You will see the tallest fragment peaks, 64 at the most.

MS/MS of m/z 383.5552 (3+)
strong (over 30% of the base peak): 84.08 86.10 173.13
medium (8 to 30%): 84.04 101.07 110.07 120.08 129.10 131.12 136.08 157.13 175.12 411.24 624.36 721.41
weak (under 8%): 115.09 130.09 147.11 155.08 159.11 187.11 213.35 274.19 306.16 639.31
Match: VSIQPGGVHVR
Probability: 0.99
Theoretical neutral mass: 1147.6462 Da
Mass error: -2.1 ppm
Bonds covered: 6 of 10
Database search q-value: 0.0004
Observed mass: 1147.644 Da
Annotated peaks: 175.12 -> y1, 274.19 -> y2, 411.24 -> y3, 624.36 -> y6, 721.41 -> y7, 187.11 -> b2, 159.11 -> a2, 155.08 -> int PG, 84.04 -> Q-NH3 immonium, 86.10 -> L/I immonium, 101.07 -> Q immonium, 110.07 -> H immonium

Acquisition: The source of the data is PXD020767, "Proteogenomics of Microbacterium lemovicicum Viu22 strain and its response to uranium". This one is from Microbacterium sp. LEw-1055. The sample: strain: Viu22. Proteolytic enzyme: trypsin. Mass spectrometer: Q Exactive HF.